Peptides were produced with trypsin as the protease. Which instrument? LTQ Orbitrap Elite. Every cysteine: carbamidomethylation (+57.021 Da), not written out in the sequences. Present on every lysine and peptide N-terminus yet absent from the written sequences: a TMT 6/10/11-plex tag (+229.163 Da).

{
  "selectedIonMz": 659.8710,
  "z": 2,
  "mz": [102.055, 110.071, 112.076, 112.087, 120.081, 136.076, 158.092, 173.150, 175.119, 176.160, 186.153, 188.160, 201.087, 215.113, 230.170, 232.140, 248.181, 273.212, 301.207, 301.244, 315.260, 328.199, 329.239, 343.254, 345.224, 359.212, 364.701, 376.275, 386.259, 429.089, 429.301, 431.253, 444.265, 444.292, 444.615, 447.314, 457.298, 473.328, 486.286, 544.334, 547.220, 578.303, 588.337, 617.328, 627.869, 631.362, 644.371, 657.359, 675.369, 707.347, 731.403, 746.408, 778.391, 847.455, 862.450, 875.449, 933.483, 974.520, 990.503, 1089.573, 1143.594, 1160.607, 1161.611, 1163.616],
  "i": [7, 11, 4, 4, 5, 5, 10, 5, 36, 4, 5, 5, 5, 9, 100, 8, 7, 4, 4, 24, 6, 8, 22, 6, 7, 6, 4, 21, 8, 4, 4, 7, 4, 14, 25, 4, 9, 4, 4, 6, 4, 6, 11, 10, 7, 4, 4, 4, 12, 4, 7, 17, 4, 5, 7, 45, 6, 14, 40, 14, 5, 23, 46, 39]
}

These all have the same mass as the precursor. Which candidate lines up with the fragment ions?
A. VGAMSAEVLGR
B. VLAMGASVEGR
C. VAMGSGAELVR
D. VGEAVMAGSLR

It is A, VGAMSAEVLGR.

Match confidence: 99%
What each peak is:
230.170	cleaved tag
875.449	b7
990.503	y10
175.119	y1
301.244	a1
329.239	b1
746.408	b6
444.292	y4
974.520	b8
675.369	b5
588.337	b4
158.092	y1-NH3
215.113	y2-NH3
457.298	b3
328.199	y3-NH3
232.140	y2
386.259	b2
102.055	Imm-E
862.450	y8
731.403	y7
345.224	y3
933.483	y9
847.455	a7
201.087	AE internal
657.359	b5-H2O
112.087	Imm-R-NH3
644.371	y6
429.301	a3